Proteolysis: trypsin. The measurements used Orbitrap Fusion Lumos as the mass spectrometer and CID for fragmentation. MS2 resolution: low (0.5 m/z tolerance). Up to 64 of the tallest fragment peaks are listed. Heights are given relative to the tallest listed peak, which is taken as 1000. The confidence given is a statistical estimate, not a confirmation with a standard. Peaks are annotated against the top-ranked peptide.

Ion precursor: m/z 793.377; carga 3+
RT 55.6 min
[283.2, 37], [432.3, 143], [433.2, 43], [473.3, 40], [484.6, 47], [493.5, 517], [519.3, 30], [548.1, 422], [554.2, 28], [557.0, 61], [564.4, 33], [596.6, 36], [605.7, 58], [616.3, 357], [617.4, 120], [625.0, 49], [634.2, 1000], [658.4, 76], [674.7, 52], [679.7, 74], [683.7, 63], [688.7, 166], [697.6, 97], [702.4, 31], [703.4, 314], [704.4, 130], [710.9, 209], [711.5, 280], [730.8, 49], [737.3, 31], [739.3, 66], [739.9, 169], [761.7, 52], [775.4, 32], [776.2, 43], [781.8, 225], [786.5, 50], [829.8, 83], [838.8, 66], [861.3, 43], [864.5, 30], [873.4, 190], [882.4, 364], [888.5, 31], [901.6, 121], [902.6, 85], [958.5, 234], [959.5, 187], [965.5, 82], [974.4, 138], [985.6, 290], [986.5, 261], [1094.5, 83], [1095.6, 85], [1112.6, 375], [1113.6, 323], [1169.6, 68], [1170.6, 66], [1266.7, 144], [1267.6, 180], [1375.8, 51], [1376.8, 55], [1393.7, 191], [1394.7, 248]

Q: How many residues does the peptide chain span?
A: Peptide length = 21 residues.

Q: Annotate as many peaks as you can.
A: 432.3 y3 +PC(cam)R | 519.3 y4 +S | 616.3 y5 +P | 703.4 y6 +S | 888.5 y8 +GQ | 985.6 y9 +P | 493.5 y9(2+) | 1169.6 y11 +PS | 1266.7 y12 +P | 634.2 y12(2+) | 710.9 y14(2+) +PG | 739.3 y15(2+) +G | 473.3 b2 +(tmt)-GW | 658.4 b4 +GQ | 786.5 b5 +Q | 901.6 b6 +D | 958.5 b7 +G | 1112.6 b9 +PG | 1393.7 b12 +PPS | 697.6 b12(2+) | 882.4 b16(2+) | 974.4 b18(2+) +PS | 625.0 y12-18(2+) | 1094.5 b9-18 | 1095.6 b9-17 | 1375.8 b12-18 | 1376.8 b12-17 | 688.7 b12-18(2+) | 433.2 y3 isotope | 617.4 y5 isotope | 704.4 y6 isotope | 902.6 b6 isotope | 1113.6 b9 isotope

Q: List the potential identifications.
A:
#1 (tmt)-GWGQQDGPGPPSPGQSPSPC(cam)R, confident, 99%